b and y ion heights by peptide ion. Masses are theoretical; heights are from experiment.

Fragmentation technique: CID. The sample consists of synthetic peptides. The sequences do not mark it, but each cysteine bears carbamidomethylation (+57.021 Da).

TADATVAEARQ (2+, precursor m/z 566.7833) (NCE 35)
173.09	3	b2
288.12	12	b3
303.18	20	y2
359.16	12	b4
374.21	43	y3
387.71	2	y7 2+
460.20	27	b5
480.74	7	y9 2+
493.75	35	b10 2+
503.26	46	y4
516.26	2	y10 2+
559.27	18	b6
574.29	92	y5
630.31	14	b7
673.36	49	y6
759.35	13	b8
774.41	31	y7
830.39	14	b9
845.45	11	y8
960.47	26	y9
986.49	100	b10

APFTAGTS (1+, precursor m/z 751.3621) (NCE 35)
264.12	2	y3
316.17	12	b3
417.21	53	b4
436.20	33	y5
488.25	95	b5
545.27	53	b6
583.27	19	y6
646.32	100	b7
680.33	19	y7

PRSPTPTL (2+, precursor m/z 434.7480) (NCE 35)
132.10	3	y1
233.15	5	y2
254.16	6	b2
318.68	13	b6 2+
330.20	62	y3
341.19	5	b3
369.20	100	b7 2+
386.22	3	y7 2+
528.30	3	y5
539.29	96	b5
615.33	3	y6
737.39	12	b7

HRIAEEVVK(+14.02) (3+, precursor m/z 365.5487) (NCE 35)
147.59	7	b2 2+
161.13	36	y1
180.14	1	y3 2+
204.13	11	b3 2+
239.65	21	b4 2+
260.20	22	y2
294.17	13	b2
304.17	49	b5 2+
359.27	100	y3
368.69	7	b6 2+
407.25	3	b3
418.22	58	b7 2+
467.76	12	b8 2+
478.29	10	b4
479.29	43	y8 2+
488.31	35	y4
607.33	8	b5
617.35	12	y5
688.39	5	y6
736.37	15	b6
801.47	4	y7
835.44	14	b7

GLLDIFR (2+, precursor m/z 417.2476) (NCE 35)
171.11	28	b2
175.12	2	y1
284.20	24	b3
322.19	14	y2
332.19	35	y5 2+
388.74	4	y6 2+
399.22	11	b4
435.27	13	y3
512.31	11	b5
550.30	59	y4
659.38	3	b6
663.38	100	y5

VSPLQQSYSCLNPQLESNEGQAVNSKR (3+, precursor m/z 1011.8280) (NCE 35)
595.30	10	y11 2+
716.36	10	y13 2+
828.92	60	y15 2+
885.94	20	y16 2+
942.48	20	y17 2+
990.49	20	b9
1022.50	10	y18 2+
1066.01	80	y19 2+
1147.55	70	y20 2+
1191.06	100	y21 2+
1255.09	60	y22 2+
1377.65	20	b12

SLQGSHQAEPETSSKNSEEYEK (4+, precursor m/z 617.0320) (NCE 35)
201.12	3	b2
329.18	1	b3
405.20	1	b8 2+
469.72	10	b9 2+
509.90	24	y13 3+
582.77	1	b11 2+
651.30	3	y11 2+
664.96	2	y17 3+
693.97	3	y18 3+
712.98	36	y19 3+
755.67	100	y20 3+
764.34	32	y13 2+
828.87	2	y14 2+
864.38	2	y15 2+
938.43	5	b9

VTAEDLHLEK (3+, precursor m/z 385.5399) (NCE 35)
147.11	2	y1
201.12	20	b2
263.65	2	y4 2+
272.16	2	b3
320.19	33	y5 2+
377.71	2	y6 2+
442.23	6	y7 2+
477.75	100	y8 2+
504.75	2	b9 2+
516.23	6	b5
526.30	2	y4
528.27	46	y9 2+
754.41	2	y6

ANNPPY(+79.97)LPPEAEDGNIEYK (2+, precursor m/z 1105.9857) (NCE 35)
439.22	2	y3
552.30	2	y4
632.79	1	y11 2+
723.37	5	y6
737.27	3	b6
838.39	2	y7
850.35	32	b7
907.90	3	y15 2+
947.40	6	b8
956.42	100	y16 2+
967.44	3	y8
1013.45	17	y17 2+
1038.47	4	y9
1070.47	2	y18 2+
1173.50	2	b10
1244.53	2	b11
1264.57	4	y11
1361.62	90	y12
1373.58	2	b12
1474.71	8	y13
1488.60	4	b13
1772.75	2	b16
1814.79	3	y15
1901.80	2	b17
1911.84	1	y16